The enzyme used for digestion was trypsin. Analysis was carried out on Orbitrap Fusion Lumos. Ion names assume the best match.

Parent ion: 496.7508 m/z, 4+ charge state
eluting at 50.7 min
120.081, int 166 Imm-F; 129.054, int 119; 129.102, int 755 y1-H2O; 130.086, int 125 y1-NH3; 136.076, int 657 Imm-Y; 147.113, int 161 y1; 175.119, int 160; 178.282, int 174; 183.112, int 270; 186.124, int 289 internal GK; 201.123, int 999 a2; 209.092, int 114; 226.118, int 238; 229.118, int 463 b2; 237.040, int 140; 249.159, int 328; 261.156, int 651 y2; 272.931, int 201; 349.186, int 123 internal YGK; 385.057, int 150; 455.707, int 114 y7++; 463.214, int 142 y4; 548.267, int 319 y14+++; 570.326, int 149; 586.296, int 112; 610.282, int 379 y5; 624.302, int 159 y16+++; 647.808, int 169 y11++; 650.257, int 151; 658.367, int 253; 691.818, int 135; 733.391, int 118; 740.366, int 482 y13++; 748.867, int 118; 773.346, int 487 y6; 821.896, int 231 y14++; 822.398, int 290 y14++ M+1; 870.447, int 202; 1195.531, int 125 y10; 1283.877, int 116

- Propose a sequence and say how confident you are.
  LDLYGKVDGLHYFSDNK (prob. 0.99)